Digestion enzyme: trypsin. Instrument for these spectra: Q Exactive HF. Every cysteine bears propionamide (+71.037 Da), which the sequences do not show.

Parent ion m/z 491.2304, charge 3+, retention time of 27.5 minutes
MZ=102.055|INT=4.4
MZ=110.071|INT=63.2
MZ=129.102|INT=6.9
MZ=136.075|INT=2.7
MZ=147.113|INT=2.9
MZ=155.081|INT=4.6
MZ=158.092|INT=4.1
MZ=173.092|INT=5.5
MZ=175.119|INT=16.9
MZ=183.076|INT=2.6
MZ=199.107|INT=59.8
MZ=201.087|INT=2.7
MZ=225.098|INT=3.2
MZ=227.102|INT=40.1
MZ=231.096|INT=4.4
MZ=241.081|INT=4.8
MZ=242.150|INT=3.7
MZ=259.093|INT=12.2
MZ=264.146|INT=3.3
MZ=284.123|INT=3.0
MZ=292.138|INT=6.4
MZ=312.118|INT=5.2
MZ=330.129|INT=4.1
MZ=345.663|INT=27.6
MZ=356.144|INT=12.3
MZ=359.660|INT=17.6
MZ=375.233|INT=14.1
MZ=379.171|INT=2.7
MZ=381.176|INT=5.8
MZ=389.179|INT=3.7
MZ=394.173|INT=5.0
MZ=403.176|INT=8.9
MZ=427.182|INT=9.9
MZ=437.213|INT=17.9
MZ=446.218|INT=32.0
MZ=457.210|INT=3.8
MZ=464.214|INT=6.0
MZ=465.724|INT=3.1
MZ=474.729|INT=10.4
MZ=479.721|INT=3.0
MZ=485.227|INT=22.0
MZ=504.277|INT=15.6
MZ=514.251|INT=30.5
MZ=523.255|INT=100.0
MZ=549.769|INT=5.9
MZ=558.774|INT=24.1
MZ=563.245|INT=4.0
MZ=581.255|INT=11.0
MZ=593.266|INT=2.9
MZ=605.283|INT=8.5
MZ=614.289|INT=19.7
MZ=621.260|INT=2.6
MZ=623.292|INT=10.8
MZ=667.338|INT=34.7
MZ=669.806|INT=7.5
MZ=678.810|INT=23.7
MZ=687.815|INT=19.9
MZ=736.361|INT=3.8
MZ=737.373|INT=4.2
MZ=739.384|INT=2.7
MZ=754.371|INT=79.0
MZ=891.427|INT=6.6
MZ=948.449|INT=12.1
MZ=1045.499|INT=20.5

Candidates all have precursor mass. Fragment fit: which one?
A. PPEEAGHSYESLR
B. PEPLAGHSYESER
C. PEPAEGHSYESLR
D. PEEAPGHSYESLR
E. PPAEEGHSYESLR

It is D, PEEAPGHSYESLR. Tally of matched b and y ions: 13 for A, 4 for B, 15 for C, 20 for D and 13 for E.

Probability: 99%
Peak assignments:
ion	m/z
E immonium	102.055
H immonium	110.071
Y immonium	136.075
internal PG	155.081
y1-17	158.092
internal EA-28	173.092
y1	175.119
internal EA-18	183.076
a2	199.107
internal EA	201.087
internal HS	225.098
b2	227.102
internal EE-28	231.096
internal EE-18	241.081
internal EE	259.093
internal PGH	292.138
internal EEA-18	312.118
internal EEA	330.129
b3	356.144
b7^2+	359.660
y3	375.233
internal PGHS	379.171
b8-18^2+	394.173
b8^2+	403.176
b4	427.182
y7-18^2+	437.213
y7^2+	446.218
y8-18^2+	465.724
y8^2+	474.729
parent-18^3+	485.227
y4	504.277
y9-18^2+	514.251
y9^2+	523.255
y10-18^2+	549.769
y10^2+	558.774
b6-18	563.245
b6	581.255
y11-18^2+	614.289
y11^2+	623.292
y5	667.338
y12-18^2+	678.810
y12^2+	687.815
y6-18	736.361
y6	754.371
y7	891.427
y8	948.449
y9	1045.499